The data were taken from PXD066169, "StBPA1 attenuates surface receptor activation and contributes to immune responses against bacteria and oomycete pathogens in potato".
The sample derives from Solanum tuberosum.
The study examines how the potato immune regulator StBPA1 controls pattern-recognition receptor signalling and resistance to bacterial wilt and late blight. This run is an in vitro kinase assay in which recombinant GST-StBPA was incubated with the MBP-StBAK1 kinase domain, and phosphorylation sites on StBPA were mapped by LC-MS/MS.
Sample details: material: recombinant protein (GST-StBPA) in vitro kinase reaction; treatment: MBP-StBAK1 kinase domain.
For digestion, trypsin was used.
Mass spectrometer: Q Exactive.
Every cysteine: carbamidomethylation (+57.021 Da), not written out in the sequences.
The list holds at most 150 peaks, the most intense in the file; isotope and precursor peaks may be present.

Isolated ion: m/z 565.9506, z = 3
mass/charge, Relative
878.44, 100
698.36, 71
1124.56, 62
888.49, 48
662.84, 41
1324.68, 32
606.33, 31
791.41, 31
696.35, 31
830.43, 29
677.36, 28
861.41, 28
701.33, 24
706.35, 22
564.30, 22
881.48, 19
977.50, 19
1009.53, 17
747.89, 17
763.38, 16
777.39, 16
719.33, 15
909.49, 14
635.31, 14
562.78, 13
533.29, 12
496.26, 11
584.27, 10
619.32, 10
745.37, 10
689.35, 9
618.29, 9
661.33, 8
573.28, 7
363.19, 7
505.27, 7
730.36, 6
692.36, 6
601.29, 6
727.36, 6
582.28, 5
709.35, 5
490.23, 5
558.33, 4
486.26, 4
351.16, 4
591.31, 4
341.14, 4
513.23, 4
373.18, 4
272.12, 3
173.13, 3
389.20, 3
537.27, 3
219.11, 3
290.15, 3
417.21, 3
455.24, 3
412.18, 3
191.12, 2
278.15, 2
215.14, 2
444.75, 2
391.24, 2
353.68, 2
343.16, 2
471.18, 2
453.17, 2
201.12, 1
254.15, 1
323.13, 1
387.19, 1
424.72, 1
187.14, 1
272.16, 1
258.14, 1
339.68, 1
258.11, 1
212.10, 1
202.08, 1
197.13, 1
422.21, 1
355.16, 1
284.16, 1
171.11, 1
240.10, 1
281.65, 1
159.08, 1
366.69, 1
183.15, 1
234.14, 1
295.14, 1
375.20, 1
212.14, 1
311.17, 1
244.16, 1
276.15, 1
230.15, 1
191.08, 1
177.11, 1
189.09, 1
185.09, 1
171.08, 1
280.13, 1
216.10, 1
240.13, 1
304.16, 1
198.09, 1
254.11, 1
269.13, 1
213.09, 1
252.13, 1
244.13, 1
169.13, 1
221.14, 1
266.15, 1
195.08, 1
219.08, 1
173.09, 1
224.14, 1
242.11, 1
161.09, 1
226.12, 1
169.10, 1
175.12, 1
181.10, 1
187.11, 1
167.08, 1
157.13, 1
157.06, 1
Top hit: FAAAEQTVSNAGSAIMK - 0.99
Formula: C72H118N20O25S
Error: +0.1 ppm
Bond coverage: 11 of 16
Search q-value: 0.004
Measured neutral mass: 1694.830 Da
Order not fixed by the main ion series: F1-A2, A4-E5, G12-A14, M16-K17
Identified fragments:
191.12  a2
198.09  AGS-H2O internal
216.10  AGS internal
219.11  b2
254.11  AAE-H2O internal
254.15  SAI-H2O internal
266.15  y5-H2O++
272.12  AAE internal
272.16  SAI internal
278.15  y2
290.15  b3
343.16  AAAE internal
391.24  y3
490.23  b5
606.33  y6
618.29  b6
677.36  y7
701.33  b7-H2O
719.33  b7
730.36  y15-H2O++
791.41  y8
861.41  y9-NH3
878.44  y9
977.50  y10